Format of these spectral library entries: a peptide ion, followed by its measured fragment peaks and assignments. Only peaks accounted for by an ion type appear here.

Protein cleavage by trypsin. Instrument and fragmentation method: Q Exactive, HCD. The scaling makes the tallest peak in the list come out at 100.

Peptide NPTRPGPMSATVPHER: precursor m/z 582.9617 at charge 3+
175.1188 6 y1
212.1024 7 b2
269.6401 26 y4 2+
469.2534 8 b4
538.2727 100 y4
546.7643 9 b11-H2O 2+
637.3444 8 y5
738.3898 16 y6
768.3870 11 y14 2+
809.4223 7 y7
816.9147 8 y15 2+
896.4586 11 y8
1092.5248 9 b11-H2O
Estimated confidence: very high

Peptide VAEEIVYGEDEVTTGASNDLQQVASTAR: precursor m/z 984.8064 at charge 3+
246.1557 19 y2
259.0915 10 int(EE)
300.1552 12 b3
330.1295 17 int(AEE)
347.2026 29 y3
372.1761 11 int(EEI)
429.1974 37 b4
430.1935 8 int(SNDL)
434.2351 82 y4
443.2123 20 int(AEEI)
505.2720 100 y5
514.2878 17 a5
542.2813 60 b5
604.3406 47 y6
641.3507 43 b6
732.3997 61 y7
804.4116 25 b7
860.4618 55 y8
973.5411 31 y9
990.4734 12 b9
1088.5701 29 y10
1202.6105 37 y11
1234.5428 21 b11
1272.6171 10 y12-NH3
1289.6440 54 y12
1333.6082 17 b12
1360.6787 18 y13
1400.6832 10 y14-NH3
1417.6968 39 y14
1518.7455 23 y15
1619.7981 26 y16
Estimated confidence: very high